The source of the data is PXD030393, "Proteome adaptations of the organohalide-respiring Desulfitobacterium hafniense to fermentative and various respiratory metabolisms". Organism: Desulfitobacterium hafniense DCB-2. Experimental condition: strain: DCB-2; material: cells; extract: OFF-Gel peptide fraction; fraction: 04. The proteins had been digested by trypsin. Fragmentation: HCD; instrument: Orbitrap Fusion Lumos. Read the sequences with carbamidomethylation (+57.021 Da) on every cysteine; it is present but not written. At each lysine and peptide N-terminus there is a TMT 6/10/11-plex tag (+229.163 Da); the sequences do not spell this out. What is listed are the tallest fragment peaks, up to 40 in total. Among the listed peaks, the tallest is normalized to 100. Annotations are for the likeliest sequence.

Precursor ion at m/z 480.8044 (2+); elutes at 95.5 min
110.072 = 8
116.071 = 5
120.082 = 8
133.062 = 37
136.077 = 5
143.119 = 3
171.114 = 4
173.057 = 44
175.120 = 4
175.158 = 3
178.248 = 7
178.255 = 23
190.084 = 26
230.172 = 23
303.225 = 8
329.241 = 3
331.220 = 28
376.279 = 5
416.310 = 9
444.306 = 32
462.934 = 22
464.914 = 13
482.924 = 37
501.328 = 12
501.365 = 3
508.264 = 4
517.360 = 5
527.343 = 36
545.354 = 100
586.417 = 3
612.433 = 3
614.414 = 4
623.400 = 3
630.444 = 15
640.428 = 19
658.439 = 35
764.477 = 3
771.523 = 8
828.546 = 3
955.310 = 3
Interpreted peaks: 133.062 is y1 +N; 190.084 is y2 +G; 331.220 is b1 +T; 444.306 is b2 +I; 545.354 is b3 +T; 658.439 is b4 +I; 771.523 is b5 +L; 828.546 is b6 +G; 173.057 is y2-NH3; 527.343 is b3-H2O; 640.428 is b4-H2O; 303.225 is a1; 416.310 is a2; 517.360 is a3; 630.444 is a4; 143.119 is internal-LG-CO; 171.114 is internal-LG; 230.172 is cleaved tag
Top candidate: TITILGN
P(correct): 0.99
PTMs: only the fixed ones
Elemental formula: C40[13C]4H78N9[15N]O13
Monoisotopic mass: 959.5854 Da
Bonds covered: 6 of 6
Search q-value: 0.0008
Specificity: one end was not made by the enzyme
Order taken from the database: none